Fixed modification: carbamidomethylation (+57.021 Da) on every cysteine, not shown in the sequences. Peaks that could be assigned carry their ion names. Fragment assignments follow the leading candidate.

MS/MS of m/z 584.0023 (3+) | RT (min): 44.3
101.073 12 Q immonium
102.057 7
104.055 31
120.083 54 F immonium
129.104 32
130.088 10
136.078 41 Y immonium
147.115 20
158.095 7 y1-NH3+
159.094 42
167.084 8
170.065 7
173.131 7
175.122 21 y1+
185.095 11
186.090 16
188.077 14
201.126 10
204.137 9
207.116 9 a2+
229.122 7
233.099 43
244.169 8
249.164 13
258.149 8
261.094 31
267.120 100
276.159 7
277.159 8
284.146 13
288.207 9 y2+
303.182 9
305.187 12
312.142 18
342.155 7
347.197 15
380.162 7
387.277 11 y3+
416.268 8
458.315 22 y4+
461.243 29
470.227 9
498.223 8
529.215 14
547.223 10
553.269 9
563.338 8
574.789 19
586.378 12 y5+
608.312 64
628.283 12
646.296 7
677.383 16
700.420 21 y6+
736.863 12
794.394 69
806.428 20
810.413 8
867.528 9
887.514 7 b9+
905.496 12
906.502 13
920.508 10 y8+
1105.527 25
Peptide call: FSVKPGITGYNQAVLR
Reliability: 99%
Close rivals: nothing close
PTMs: none | Molecular formula: C80H128N22O22 | Explained intensity: 21% | Backbone bonds with an ion: 8 of 15 | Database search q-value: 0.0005 | Protein: UDP-phosphate galactose phosphotransferase (CKN69_01950, A0A2R7ZZK1) | Residues: 136-151 | Measured neutral mass: 1748.985 Da

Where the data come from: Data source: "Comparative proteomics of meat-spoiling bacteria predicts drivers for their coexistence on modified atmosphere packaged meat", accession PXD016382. Conditions of this sample: material: bacterial cells; medium: meat simulation medium; time: exponential growth phase. Digested with trypsin. Tandem mass spectra were obtained on Q Exactive HF-X by means of HCD fragmentation.